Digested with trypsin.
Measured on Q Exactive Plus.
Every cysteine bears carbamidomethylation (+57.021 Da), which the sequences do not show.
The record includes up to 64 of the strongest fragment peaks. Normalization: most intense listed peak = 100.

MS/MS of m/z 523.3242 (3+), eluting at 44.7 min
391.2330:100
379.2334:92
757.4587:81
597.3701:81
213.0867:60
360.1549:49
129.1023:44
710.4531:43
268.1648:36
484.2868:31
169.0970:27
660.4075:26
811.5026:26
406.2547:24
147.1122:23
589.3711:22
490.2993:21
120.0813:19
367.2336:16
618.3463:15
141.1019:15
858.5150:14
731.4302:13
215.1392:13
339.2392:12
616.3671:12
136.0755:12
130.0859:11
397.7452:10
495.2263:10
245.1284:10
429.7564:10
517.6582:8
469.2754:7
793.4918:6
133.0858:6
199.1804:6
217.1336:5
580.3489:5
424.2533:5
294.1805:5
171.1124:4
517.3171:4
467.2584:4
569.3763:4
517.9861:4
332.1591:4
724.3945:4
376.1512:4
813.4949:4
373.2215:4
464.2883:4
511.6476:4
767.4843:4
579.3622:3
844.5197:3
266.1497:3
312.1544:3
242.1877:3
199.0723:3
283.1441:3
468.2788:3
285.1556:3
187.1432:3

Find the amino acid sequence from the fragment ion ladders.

The precursor m/z of 523.3242 at charge 3+ translates to a neutral mass of 1566.951 Da.

Take water plus a proton (19.018) as the start and read the y series from the C-terminus:
y1 147.1122: +128.0944 = K
y2 294.1805: +147.0683 = F
y3 391.2330: +97.0525 = P
y4 490.2993: +99.0663 = V
y5 589.3711: +99.0718 = V
y6 660.4075: +71.0364 = A
y7 757.4587: +97.0512 = P
Subtracting the last y ion from MH+: 810.50 = a gap (residues unknown)

From a start of one proton (1.007), the b ions read from the N-terminal end:
b(n) 484.2868: +483.2795 = a gap (residues unknown)
b(n) 597.3701: +113.0833 = L/I
b(n) 710.4531: +113.0830 = L/I
b(n) 811.5026: +101.0495 = T

The steps fix [gap 483.2795]LLTPAVVPFK, where a mass stands for residues that they leave open. Mass does not tell L from I, so L stands for either.

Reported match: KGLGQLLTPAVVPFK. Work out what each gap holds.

KGLGQ weighs 483.281, for the gap of 483.2795.
The peptide's calculated mass is 1566.950 Da.

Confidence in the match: 99%
Matched peaks:
147.1122	y1
294.1805	y2
391.2330	y3
490.2993	y4
589.3711	y5
660.4075	y6
757.4587	y7
379.2334	y7^2
429.7564	y8^2
484.2868	b5
597.3701	b6
710.4531	b7
811.5026	b8
406.2547	b8^2
129.1023	y1-18
130.0859	y1-17
373.2215	y3-18
169.0970	b2-17
141.1019	b3-18^2
467.2584	b5-17
579.3622	b6-18
580.3489	b6-17
793.4918	b8-18
397.7452	b8-17^2
569.3763	a6
517.3171	precursor-18^3
171.1124	GL internal
187.1432	LT-28 internal
215.1392	LT internal
217.1336	PF-28 internal
245.1284	PF internal
268.1648	PAV internal
367.2336	PAVV internal
464.2883	PAVVP internal
120.0813	Imm-F